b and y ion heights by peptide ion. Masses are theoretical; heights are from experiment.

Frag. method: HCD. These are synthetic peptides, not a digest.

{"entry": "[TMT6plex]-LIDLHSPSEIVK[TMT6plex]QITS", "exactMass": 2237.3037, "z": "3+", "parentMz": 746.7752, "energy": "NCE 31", "msms": [
  {"MZ": 207.10, "int": 6, "label": "y(2)"},
  {"MZ": 343.25, "int": 4, "label": "b(1)"},
  {"MZ": 411.26, "int": 80, "label": "b(5)++"},
  {"MZ": 448.24, "int": 4, "label": "y(4)"},
  {"MZ": 454.77, "int": 100, "label": "b(6)++"},
  {"MZ": 456.34, "int": 4, "label": "b(2)"},
  {"MZ": 503.30, "int": 10, "label": "b(7)++"},
  {"MZ": 546.82, "int": 13, "label": "b(8)++"},
  {"MZ": 571.37, "int": 100, "label": "b(3)"},
  {"MZ": 611.34, "int": 62, "label": "b(9)++"},
  {"MZ": 665.89, "int": 27, "label": "y(10)++"},
  {"MZ": 667.88, "int": 38, "label": "b(10)++"},
  {"MZ": 684.45, "int": 70, "label": "b(4)"},
  {"MZ": 709.41, "int": 7, "label": "y(11)++"},
  {"MZ": 717.41, "int": 20, "label": "b(11)++"},
  {"MZ": 805.50, "int": 39, "label": "y(5)"},
  {"MZ": 821.51, "int": 38, "label": "b(5)"},
  {"MZ": 834.48, "int": 21, "label": "y(13)++"},
  {"MZ": 896.04, "int": 15, "label": "b(12)++"},
  {"MZ": 904.57, "int": 37, "label": "y(6)"},
  {"MZ": 908.54, "int": 45, "label": "b(6)"},
  {"MZ": 960.07, "int": 6, "label": "b(13)++"},
  {"MZ": 1017.65, "int": 17, "label": "y(7)"},
  {"MZ": 1146.69, "int": 7, "label": "y(8)"},
  {"MZ": 1233.73, "int": 6, "label": "y(9)"},
  {"MZ": 1330.78, "int": 35, "label": "y(10)"},
  {"MZ": 1417.81, "int": 10, "label": "y(11)"}
]}

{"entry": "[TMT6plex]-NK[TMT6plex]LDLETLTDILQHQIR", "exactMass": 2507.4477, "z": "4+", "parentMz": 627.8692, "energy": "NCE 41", "msms": [
  {"MZ": 175.12, "int": 17, "label": "y(1)"},
  {"MZ": 277.16, "int": 11, "label": "y(4)++"},
  {"MZ": 288.20, "int": 9, "label": "y(2)"},
  {"MZ": 344.21, "int": 2, "label": "b(1)"},
  {"MZ": 351.24, "int": 6, "label": "b(2)++"},
  {"MZ": 397.74, "int": 3, "label": "y(6)++"},
  {"MZ": 407.78, "int": 6, "label": "b(3)++"},
  {"MZ": 416.26, "int": 19, "label": "y(3)"},
  {"MZ": 454.28, "int": 2, "label": "y(7)++"},
  {"MZ": 465.29, "int": 100, "label": "b(4)++"},
  {"MZ": 521.84, "int": 31, "label": "b(5)++"},
  {"MZ": 553.32, "int": 47, "label": "y(4)"},
  {"MZ": 586.36, "int": 95, "label": "b(6)++"},
  {"MZ": 603.34, "int": 1, "label": "y(15)+++"},
  {"MZ": 618.86, "int": 1, "label": "y(10)++"},
  {"MZ": 636.88, "int": 75, "label": "b(7)++"},
  {"MZ": 681.38, "int": 45, "label": "y(5)"},
  {"MZ": 693.42, "int": 19, "label": "b(8)++"},
  {"MZ": 701.47, "int": 1, "label": "b(2)"},
  {"MZ": 743.95, "int": 7, "label": "b(9)++"},
  {"MZ": 794.46, "int": 33, "label": "y(6)"},
  {"MZ": 801.46, "int": 85, "label": "b(10)++"},
  {"MZ": 814.56, "int": 1, "label": "b(3)"},
  {"MZ": 858.00, "int": 3, "label": "b(11)++"},
  {"MZ": 907.55, "int": 9, "label": "y(7)"},
  {"MZ": 929.58, "int": 4, "label": "b(4)"},
  {"MZ": 1022.57, "int": 10, "label": "y(8)"},
  {"MZ": 1042.67, "int": 2, "label": "b(5)"},
  {"MZ": 1123.62, "int": 7, "label": "y(9)"},
  {"MZ": 1171.71, "int": 3, "label": "b(6)"},
  {"MZ": 1236.71, "int": 1, "label": "y(10)"},
  {"MZ": 1272.76, "int": 1, "label": "b(7)"},
  {"MZ": 1601.92, "int": 1, "label": "b(10)"}
]}

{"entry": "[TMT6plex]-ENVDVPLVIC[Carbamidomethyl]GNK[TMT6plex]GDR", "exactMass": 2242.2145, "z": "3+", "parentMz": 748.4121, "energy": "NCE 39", "msms": [
  {"MZ": 175.12, "int": 43, "label": "y(1)"},
  {"MZ": 290.15, "int": 1, "label": "y(2)"},
  {"MZ": 347.17, "int": 5, "label": "y(3)"},
  {"MZ": 352.72, "int": 3, "label": "y(4)++"},
  {"MZ": 359.21, "int": 25, "label": "b(1)"},
  {"MZ": 409.74, "int": 1, "label": "y(5)++"},
  {"MZ": 438.25, "int": 5, "label": "y(6)++"},
  {"MZ": 473.26, "int": 25, "label": "b(2)"},
  {"MZ": 518.26, "int": 6, "label": "y(7)++"},
  {"MZ": 572.32, "int": 13, "label": "b(3)"},
  {"MZ": 574.81, "int": 7, "label": "y(8)++"},
  {"MZ": 624.34, "int": 5, "label": "y(9)++"},
  {"MZ": 680.88, "int": 1, "label": "y(10)++"},
  {"MZ": 687.35, "int": 100, "label": "b(4)"},
  {"MZ": 704.43, "int": 1, "label": "y(4)"},
  {"MZ": 729.41, "int": 23, "label": "y(11)++"},
  {"MZ": 778.94, "int": 12, "label": "y(12)++"},
  {"MZ": 786.42, "int": 56, "label": "b(5)"},
  {"MZ": 818.47, "int": 1, "label": "y(5)"},
  {"MZ": 836.46, "int": 2, "label": "y(13)++"},
  {"MZ": 875.49, "int": 6, "label": "y(6)"},
  {"MZ": 883.47, "int": 4, "label": "b(6)"},
  {"MZ": 943.01, "int": 2, "label": "y(15)++"},
  {"MZ": 996.56, "int": 11, "label": "b(7)"},
  {"MZ": 1035.06, "int": 5, "label": "b(15)++"},
  {"MZ": 1035.52, "int": 15, "label": "y(7)"},
  {"MZ": 1095.62, "int": 4, "label": "b(8)"},
  {"MZ": 1148.60, "int": 9, "label": "y(8)"},
  {"MZ": 1247.67, "int": 4, "label": "y(9)"},
  {"MZ": 1360.76, "int": 1, "label": "y(10)"},
  {"MZ": 1457.81, "int": 7, "label": "y(11)"}
]}

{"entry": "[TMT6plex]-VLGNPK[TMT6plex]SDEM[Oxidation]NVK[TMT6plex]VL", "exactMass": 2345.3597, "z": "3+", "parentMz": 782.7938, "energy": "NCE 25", "msms": [
  {"MZ": 329.24, "int": 20, "label": "b(1)"},
  {"MZ": 635.38, "int": 100, "label": "b(8)++"},
  {"MZ": 699.90, "int": 20, "label": "b(9)++"}
]}

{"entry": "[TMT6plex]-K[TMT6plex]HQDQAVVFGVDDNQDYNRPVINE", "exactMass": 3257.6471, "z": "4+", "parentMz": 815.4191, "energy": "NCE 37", "msms": [
  {"MZ": 148.06, "int": 7, "label": "y(1)"},
  {"MZ": 262.10, "int": 17, "label": "y(2)"},
  {"MZ": 362.75, "int": 2, "label": "b(2)++"},
  {"MZ": 365.88, "int": 3, "label": "b(5)+++"},
  {"MZ": 375.19, "int": 3, "label": "y(3)"},
  {"MZ": 389.56, "int": 6, "label": "b(6)+++"},
  {"MZ": 422.58, "int": 2, "label": "b(7)+++"},
  {"MZ": 426.78, "int": 4, "label": "b(3)++"},
  {"MZ": 455.61, "int": 2, "label": "b(8)+++"},
  {"MZ": 484.29, "int": 36, "label": "b(4)++"},
  {"MZ": 523.64, "int": 1, "label": "b(10)+++"},
  {"MZ": 548.32, "int": 25, "label": "b(5)++"},
  {"MZ": 571.31, "int": 4, "label": "y(5)"},
  {"MZ": 583.84, "int": 78, "label": "b(6)++"},
  {"MZ": 587.43, "int": 4, "label": "b(1)"},
  {"MZ": 633.37, "int": 100, "label": "b(7)++"},
  {"MZ": 682.91, "int": 71, "label": "b(8)++"},
  {"MZ": 714.04, "int": 1, "label": "b(15)+++"},
  {"MZ": 724.49, "int": 2, "label": "b(2)"},
  {"MZ": 727.41, "int": 4, "label": "y(6)"},
  {"MZ": 756.44, "int": 16, "label": "b(9)++"},
  {"MZ": 784.95, "int": 28, "label": "b(10)++"},
  {"MZ": 834.49, "int": 4, "label": "b(11)++"},
  {"MZ": 841.45, "int": 7, "label": "y(7)"},
  {"MZ": 892.00, "int": 6, "label": "b(12)++"},
  {"MZ": 896.79, "int": 3, "label": "b(19)+++"},
  {"MZ": 949.51, "int": 4, "label": "b(13)++"},
  {"MZ": 962.16, "int": 2, "label": "b(21)+++"},
  {"MZ": 967.57, "int": 3, "label": "b(4)"},
  {"MZ": 1004.52, "int": 8, "label": "y(8)"},
  {"MZ": 1006.53, "int": 2, "label": "b(14)++"},
  {"MZ": 1119.54, "int": 9, "label": "y(9)"},
  {"MZ": 1166.67, "int": 2, "label": "b(6)"},
  {"MZ": 1247.60, "int": 2, "label": "y(10)"},
  {"MZ": 1265.74, "int": 2, "label": "b(7)"},
  {"MZ": 1364.81, "int": 2, "label": "b(8)"}
]}

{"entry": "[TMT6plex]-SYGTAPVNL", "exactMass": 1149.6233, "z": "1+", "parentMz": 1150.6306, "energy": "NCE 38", "msms": [
  {"MZ": 246.14, "int": 10, "label": "y(2)"},
  {"MZ": 317.20, "int": 46, "label": "b(1)"},
  {"MZ": 345.21, "int": 2, "label": "y(3)"},
  {"MZ": 442.27, "int": 10, "label": "y(4)"},
  {"MZ": 480.27, "int": 27, "label": "b(2)"},
  {"MZ": 513.30, "int": 3, "label": "y(5)"},
  {"MZ": 537.29, "int": 49, "label": "b(3)"},
  {"MZ": 638.33, "int": 100, "label": "b(4)"},
  {"MZ": 709.37, "int": 59, "label": "b(5)"},
  {"MZ": 806.42, "int": 7, "label": "b(6)"},
  {"MZ": 905.49, "int": 6, "label": "b(7)"},
  {"MZ": 1019.54, "int": 3, "label": "b(8)"}
]}

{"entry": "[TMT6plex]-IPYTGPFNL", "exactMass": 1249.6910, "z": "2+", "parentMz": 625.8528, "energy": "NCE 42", "msms": [
  {"MZ": 132.10, "int": 3, "label": "y(1)"},
  {"MZ": 246.14, "int": 6, "label": "y(2)"},
  {"MZ": 343.25, "int": 100, "label": "b(1)"},
  {"MZ": 440.31, "int": 8, "label": "b(2)"},
  {"MZ": 603.37, "int": 18, "label": "b(3)"},
  {"MZ": 704.42, "int": 14, "label": "b(4)"},
  {"MZ": 761.44, "int": 50, "label": "b(5)"},
  {"MZ": 858.49, "int": 1, "label": "b(6)"},
  {"MZ": 1005.56, "int": 3, "label": "b(7)"}
]}